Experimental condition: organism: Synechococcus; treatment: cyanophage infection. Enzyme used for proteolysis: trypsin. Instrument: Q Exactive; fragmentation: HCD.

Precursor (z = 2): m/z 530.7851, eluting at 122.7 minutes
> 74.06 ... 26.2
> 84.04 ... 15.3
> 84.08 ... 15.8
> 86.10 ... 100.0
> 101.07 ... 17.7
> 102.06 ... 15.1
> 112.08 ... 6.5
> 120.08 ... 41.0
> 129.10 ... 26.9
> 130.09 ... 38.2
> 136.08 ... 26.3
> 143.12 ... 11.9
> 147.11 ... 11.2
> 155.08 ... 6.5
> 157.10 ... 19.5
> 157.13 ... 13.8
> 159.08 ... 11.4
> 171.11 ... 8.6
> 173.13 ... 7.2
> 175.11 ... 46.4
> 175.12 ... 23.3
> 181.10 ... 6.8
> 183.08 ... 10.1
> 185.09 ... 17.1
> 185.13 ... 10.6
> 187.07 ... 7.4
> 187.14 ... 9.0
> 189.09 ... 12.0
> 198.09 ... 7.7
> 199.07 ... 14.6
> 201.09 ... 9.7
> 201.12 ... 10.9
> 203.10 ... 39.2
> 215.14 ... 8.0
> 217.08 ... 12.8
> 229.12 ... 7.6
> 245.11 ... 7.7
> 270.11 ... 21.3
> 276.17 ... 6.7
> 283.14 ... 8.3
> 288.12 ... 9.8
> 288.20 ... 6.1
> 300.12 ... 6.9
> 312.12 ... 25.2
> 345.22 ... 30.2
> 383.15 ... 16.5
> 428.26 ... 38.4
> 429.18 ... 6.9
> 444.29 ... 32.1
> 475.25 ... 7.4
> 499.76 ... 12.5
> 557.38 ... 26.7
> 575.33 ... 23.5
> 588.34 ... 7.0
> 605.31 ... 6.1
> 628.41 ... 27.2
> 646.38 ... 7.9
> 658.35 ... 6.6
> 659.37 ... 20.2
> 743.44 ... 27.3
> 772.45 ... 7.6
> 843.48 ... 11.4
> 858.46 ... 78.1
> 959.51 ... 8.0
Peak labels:
mz,ion
74.06,a1
86.10,imm. L/I
129.10,internal-VG-CO
143.12,internal-GL-CO
157.10,internal-VG
157.13,internal-AL-CO
159.08,internal-DA-CO
171.11,internal-GL
175.11,a2
175.12,y1
185.09,b2-H2O
185.13,internal-AL
187.07,internal-DA
203.10,b2
288.20,y2
300.12,b3-H2O
345.22,y3
444.29,y4
557.38,y5
628.41,y6
743.44,y7
858.46,y8
959.51,y9
Assignment: TTDDALVGLR
Conf.: 99%
Elemental formula: C44H77N13O17
Calculated monoisotopic mass: 1059.5560 Da
Precursor mass error: -0.4 ppm
Share of listed intensity explained: 52%
Bond coverage: 9 of 9
Precursor neutral mass: 1059.556 Da
Likely co-fragmented peptide: DTALAIVNDK (2+, m/z 530.29): y1 147.11, b2 217.08, b3 288.12, y4 475.25, y5 588.34, y6 659.37, y7 772.45